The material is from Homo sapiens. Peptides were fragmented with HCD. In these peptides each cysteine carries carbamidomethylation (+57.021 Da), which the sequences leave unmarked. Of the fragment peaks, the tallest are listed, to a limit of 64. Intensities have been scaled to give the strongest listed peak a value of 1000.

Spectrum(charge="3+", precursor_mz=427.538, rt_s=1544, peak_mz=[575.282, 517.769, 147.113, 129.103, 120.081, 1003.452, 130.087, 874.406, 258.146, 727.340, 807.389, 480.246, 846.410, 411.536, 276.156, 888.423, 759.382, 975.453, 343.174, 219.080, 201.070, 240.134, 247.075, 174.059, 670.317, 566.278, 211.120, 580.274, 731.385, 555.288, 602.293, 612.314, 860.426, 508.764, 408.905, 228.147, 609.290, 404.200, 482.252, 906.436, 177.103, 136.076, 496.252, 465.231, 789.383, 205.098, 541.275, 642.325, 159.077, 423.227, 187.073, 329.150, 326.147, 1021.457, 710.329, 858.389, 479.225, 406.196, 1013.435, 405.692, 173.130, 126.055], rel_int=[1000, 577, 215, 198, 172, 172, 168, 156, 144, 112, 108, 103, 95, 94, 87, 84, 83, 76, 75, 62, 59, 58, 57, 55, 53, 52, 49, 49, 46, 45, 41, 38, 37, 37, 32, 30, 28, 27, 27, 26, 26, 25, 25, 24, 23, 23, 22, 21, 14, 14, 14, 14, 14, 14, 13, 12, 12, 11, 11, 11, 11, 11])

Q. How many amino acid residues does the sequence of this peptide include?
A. It contains 11 residues.

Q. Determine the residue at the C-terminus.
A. The residue is lysine (K).

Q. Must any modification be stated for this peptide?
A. None.

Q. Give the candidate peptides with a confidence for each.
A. MDARPTEGFEK
Assignment confidence: confident

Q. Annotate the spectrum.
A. y1 147.113, y2 276.156, y3 423.227, y4 480.246, y5 609.290, y7 807.389, y7++ 404.200, y8++ 482.252, y9++ 517.769, y10++ 575.282, b2 247.075, y1-H2O 129.103, y1-NH3 130.087, y2-H2O 258.146, y3-NH3 406.196, y7-H2O 789.383, y9-H2O++ 508.764, y10-H2O++ 566.278, a2 219.080, int(DA-CO) 159.077, int(GF-CO) 177.103, int(DA) 187.073, int(GF) 205.098, int(AR) 228.147, int(DAR) 343.174, immonium F 120.081

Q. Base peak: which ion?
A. m/z 575.282: y10++, the last 10 residues (DARPTEGFEK), charge 2+.

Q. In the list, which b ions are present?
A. b2.